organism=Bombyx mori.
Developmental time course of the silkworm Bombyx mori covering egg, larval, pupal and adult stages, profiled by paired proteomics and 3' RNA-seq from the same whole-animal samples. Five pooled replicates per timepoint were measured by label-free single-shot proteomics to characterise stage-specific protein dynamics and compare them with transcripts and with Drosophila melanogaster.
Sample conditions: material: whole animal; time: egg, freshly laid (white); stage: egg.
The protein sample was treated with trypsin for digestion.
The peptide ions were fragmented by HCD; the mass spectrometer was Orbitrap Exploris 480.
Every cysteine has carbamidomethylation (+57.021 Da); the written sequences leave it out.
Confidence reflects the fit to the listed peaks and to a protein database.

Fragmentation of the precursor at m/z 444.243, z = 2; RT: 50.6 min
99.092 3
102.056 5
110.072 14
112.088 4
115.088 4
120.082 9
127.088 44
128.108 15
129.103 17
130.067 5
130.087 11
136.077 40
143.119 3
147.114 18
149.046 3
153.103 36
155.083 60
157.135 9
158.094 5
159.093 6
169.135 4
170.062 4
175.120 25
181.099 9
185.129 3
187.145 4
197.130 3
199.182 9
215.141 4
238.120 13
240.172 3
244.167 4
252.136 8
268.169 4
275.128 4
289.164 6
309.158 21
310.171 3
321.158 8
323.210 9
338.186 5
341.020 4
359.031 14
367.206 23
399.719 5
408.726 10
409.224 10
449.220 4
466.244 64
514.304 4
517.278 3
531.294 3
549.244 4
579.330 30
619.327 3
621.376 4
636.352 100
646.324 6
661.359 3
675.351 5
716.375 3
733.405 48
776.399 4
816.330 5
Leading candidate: [+26.0157]-AGPGLGAYR (0.85)
Modifications: an acetaldehyde adduct on the N-terminus; Theoretical neutral mass: 886.4661 Da; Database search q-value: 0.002; Protein match: Chorion early B (ErB.2, Q17215); Taxon: Bombyx mori; Neutral mass: 886.471 Da; Order taken from the database: A1-G2
Fragment ions:
99.092 3 n/a
102.056 5 n/a
110.072 14 n/a
112.088 4 Imm-R-NH3
115.088 4 n/a
120.082 9 n/a
127.088 44 a2+
128.108 15 n/a
129.103 17 n/a
130.067 5 n/a
130.087 11 n/a
136.077 40 Imm-Y
143.119 3 n/a
147.114 18 n/a
149.046 3 n/a
153.103 36 n/a
155.083 60 b2+
157.135 9 n/a
158.094 5 y1-NH3+
159.093 6 n/a
169.135 4 n/a
170.062 4 n/a
175.120 25 y1+
181.099 9 n/a
185.129 3 n/a
187.145 4 n/a
197.130 3 n/a
199.182 9 n/a
215.141 4 n/a
238.120 13 n/a
240.172 3 n/a
244.167 4 n/a
252.136 8 b3+
268.169 4 PGL internal
275.128 4 n/a
289.164 6 n/a
309.158 21 b4+
310.171 3 n/a
321.158 8 y2-NH3+
323.210 9 n/a
338.186 5 y2+
341.020 4 n/a
359.031 14 n/a
367.206 23 y7++
399.719 5 n/a
408.726 10 n/a
409.224 10 y3+
449.220 4 y4-NH3+
466.244 64 y4+
514.304 4 n/a
517.278 3 n/a
531.294 3 n/a
549.244 4 n/a
579.330 30 y5+
619.327 3 y6-NH3+
621.376 4 n/a
636.352 100 y6+
646.324 6 n/a
661.359 3 n/a
675.351 5 n/a
716.375 3 y7-NH3+
733.405 48 y7+
776.399 4 n/a
816.330 5 n/a